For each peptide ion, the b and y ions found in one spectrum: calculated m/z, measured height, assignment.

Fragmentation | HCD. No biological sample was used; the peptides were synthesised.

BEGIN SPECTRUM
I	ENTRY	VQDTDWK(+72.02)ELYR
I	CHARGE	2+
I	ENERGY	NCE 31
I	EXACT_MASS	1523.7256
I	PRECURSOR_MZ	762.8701
mass/charge | Rel. Int. (%) | ion
---: | ---: | ---:
175.119 | 35 | y1
228.134 | 63 | b2
338.182 | 26 | y2
343.161 | 21 | b3
444.209 | 4 | b4
451.266 | 24 | y3
483.756 | 1 | y6^2
559.236 | 5 | b5
580.309 | 25 | y4
594.283 | 1 | b9^2
713.336 | 18 | y10^2
780.425 | 39 | y5
966.504 | 47 | y6
1074.474 | 1 | b8
1081.531 | 30 | y7
1182.579 | 31 | y8
1297.606 | 100 | y9
1425.664 | 13 | y10
END SPECTRUM

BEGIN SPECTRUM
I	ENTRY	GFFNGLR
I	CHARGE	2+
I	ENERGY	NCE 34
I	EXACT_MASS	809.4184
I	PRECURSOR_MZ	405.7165
mass/charge | Rel. Int. (%) | ion
---: | ---: | ---:
175.119 | 100 | y1
205.097 | 9 | b2
288.203 | 4 | y2
345.224 | 17 | y3
459.267 | 48 | y4
606.336 | 81 | y5
END SPECTRUM

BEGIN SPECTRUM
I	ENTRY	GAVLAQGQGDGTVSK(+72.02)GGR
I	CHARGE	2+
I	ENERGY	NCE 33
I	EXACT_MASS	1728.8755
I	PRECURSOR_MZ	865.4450
mass/charge | Rel. Int. (%) | ion
---: | ---: | ---:
175.119 | 23 | y1
228.134 | 61 | b3
289.162 | 20 | y3
341.218 | 19 | b4
412.255 | 16 | b5
489.278 | 12 | y4
576.310 | 37 | y5
675.378 | 13 | y6
801.416 | 8 | y16^2
833.448 | 51 | y8
948.474 | 15 | y9
1005.496 | 60 | y10
1133.555 | 26 | y11
1190.576 | 100 | y12
1318.635 | 46 | y13
1389.672 | 56 | y14
1502.756 | 9 | y15
END SPECTRUM

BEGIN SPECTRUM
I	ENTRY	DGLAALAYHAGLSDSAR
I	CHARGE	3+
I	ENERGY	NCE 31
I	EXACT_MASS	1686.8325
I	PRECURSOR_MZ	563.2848
mass/charge | Rel. Int. (%) | ion
---: | ---: | ---:
173.056 | 16 | b2
175.119 | 35 | y1
246.156 | 3 | y2
268.127 | 7 | y5^2
286.140 | 50 | b3
333.188 | 35 | y3
357.177 | 15 | b4
428.214 | 6 | b5
457.228 | 63 | y9^2
520.762 | 4 | b11^2
535.247 | 28 | y5
538.760 | 14 | y10^2
574.278 | 33 | y11^2
612.335 | 2 | b7
630.820 | 20 | y12^2
648.331 | 10 | y6
666.339 | 52 | y13^2
701.857 | 100 | y14^2
705.353 | 43 | y7
721.849 | 1 | b15^2
757.368 | 1 | b16^2
758.399 | 7 | y15^2
776.390 | 72 | y8
913.449 | 36 | y9
1040.516 | 1 | b11
1076.512 | 20 | y10
1147.549 | 9 | y11
1260.633 | 1 | y12
END SPECTRUM

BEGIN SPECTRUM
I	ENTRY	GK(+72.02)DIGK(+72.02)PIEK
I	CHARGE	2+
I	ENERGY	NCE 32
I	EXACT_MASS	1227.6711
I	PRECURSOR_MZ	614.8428
mass/charge | Rel. Int. (%) | ion
---: | ---: | ---:
147.113 | 94 | y1
258.145 | 100 | b2
276.155 | 23 | y2
373.172 | 70 | b3
389.239 | 3 | y3
486.256 | 8 | b4
486.292 | 100 | y4
686.408 | 15 | y5
743.430 | 47 | y6
840.446 | 4 | b7
856.514 | 17 | y7
953.530 | 9 | b8
971.541 | 59 | y8
END SPECTRUM

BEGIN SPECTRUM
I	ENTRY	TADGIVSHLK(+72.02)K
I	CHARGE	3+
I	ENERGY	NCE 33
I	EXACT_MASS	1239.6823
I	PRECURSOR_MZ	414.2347
mass/charge | Rel. Int. (%) | ion
---: | ---: | ---:
147.113 | 14 | y1
173.092 | 42 | b2
288.119 | 5 | b3
299.190 | 21 | y4^2
342.706 | 22 | y5^2
345.140 | 2 | b4
347.229 | 72 | y2
392.240 | 31 | y6^2
448.782 | 4 | y7^2
460.313 | 55 | y3
477.293 | 10 | y8^2
534.806 | 6 | y9^2
570.325 | 2 | y10^2
597.372 | 42 | y4
684.404 | 100 | y5
783.472 | 96 | y6
896.556 | 5 | y7
953.578 | 8 | y8
1068.605 | 3 | y9
END SPECTRUM

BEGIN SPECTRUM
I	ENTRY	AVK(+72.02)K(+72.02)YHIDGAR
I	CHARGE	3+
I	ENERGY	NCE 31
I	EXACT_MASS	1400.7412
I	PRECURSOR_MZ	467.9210
mass/charge | Rel. Int. (%) | ion
---: | ---: | ---:
171.113 | 46 | b2
175.119 | 45 | y1
266.148 | 1 | y5^2
286.176 | 24 | b4^2
303.178 | 40 | y3
334.677 | 10 | y6^2
367.708 | 1 | b5^2
371.229 | 12 | b3
416.209 | 20 | y7^2
418.204 | 20 | y4
516.267 | 55 | y8^2
531.289 | 35 | y5
614.322 | 2 | b10^2
616.325 | 100 | y9^2
665.859 | 7 | y10^2
668.347 | 29 | y6
831.411 | 44 | y7
1031.527 | 9 | y8
END SPECTRUM

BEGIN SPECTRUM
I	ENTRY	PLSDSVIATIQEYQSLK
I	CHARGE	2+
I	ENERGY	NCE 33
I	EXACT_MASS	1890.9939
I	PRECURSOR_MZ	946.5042
mass/charge | Rel. Int. (%) | ion
---: | ---: | ---:
147.113 | 48 | y1
211.144 | 61 | b2
260.197 | 19 | y2
298.176 | 36 | b3
347.229 | 33 | y3
413.203 | 75 | b4
475.287 | 28 | y4
500.235 | 44 | b5
599.304 | 38 | b6
638.351 | 45 | y5
712.388 | 13 | b7
767.393 | 39 | y6
895.452 | 28 | y7
1008.536 | 32 | y8
1109.584 | 60 | y9
1180.621 | 100 | y10
1293.705 | 88 | y11
1392.773 | 12 | y12
1594.832 | 10 | y14
1681.864 | 19 | y15
END SPECTRUM

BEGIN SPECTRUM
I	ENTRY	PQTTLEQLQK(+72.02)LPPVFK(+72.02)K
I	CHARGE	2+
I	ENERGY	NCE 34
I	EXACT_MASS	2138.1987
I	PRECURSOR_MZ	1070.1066
mass/charge | Rel. Int. (%) | ion
---: | ---: | ---:
147.113 | 5 | y1
226.119 | 16 | b2
327.166 | 9 | b3
347.229 | 8 | y2
428.214 | 4 | b4
494.297 | 11 | y3
541.298 | 3 | b5
593.366 | 2 | y4
620.333 | 2 | b10^2
670.341 | 5 | b6
690.419 | 8 | y5
787.471 | 100 | y6
798.399 | 4 | b7
900.555 | 8 | y7
911.483 | 4 | b8
1039.542 | 4 | b9
1100.671 | 4 | y8
1228.730 | 4 | y9
1239.658 | 4 | b10
1341.814 | 3 | y10
1352.742 | 3 | b11
1469.873 | 2 | y11
1598.915 | 3 | y12
1711.999 | 1 | y13
END SPECTRUM